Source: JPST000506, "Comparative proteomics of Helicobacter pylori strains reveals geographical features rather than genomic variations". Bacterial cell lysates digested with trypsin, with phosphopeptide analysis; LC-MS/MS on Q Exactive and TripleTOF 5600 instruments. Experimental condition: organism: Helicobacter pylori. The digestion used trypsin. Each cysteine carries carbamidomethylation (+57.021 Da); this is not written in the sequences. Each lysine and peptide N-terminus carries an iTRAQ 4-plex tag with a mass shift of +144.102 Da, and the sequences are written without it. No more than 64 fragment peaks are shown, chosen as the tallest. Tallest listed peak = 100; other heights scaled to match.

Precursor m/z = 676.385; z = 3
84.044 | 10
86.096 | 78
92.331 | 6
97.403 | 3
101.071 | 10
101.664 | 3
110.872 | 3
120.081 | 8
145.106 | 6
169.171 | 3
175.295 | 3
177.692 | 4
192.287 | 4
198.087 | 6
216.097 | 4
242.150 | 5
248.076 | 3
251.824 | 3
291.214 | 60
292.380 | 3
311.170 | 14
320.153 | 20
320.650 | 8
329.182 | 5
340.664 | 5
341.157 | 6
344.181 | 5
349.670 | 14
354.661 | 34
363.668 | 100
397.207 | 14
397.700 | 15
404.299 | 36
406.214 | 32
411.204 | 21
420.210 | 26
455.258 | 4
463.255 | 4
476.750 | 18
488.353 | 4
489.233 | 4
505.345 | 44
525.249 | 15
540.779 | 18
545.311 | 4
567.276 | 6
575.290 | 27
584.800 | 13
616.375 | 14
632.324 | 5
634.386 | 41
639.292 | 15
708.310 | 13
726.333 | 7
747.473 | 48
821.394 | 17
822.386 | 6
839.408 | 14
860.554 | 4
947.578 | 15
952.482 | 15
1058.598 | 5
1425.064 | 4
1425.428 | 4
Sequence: NEHNSILQSLLETLK 99%
Bonds covered: 12 of 14
Stretches of unproven order: N1-H3
Peaks accounted for: 291.214 [y1] | 404.299 [y2] | 505.345 [y3] | 634.386 [y4] | 747.473 [y5] | 860.554 [y6] | 947.578 [y7] | 525.249 [b3] | 639.292 [b4] | 320.153 [b4^2+] | 726.333 [b5] | 363.668 [b5^2+] | 839.408 [b6] | 420.210 [b6^2+] | 952.482 [b7] | 476.750 [b7^2+] | 540.779 [b8^2+] | 616.375 [y4-H2O] | 708.310 [b5-H2O] | 354.661 [b5-H2O^2+] | 821.394 [b6-H2O] | 822.386 [b6-NH3] | 411.204 [b6-H2O^2+] | 575.290 [b9-H2O^2+] | 632.324 [b10-NH3^2+] | 198.087 [internal QS-H2O] | 216.097 [internal QS] | 242.150 [internal LQ] | 311.170 [internal LQS-H2O] | 329.182 [internal LQS] | 344.181 [internal LET] | 84.044 [imm. E-H2O] | 86.096 [imm. L/I] | 101.071 [imm. Q]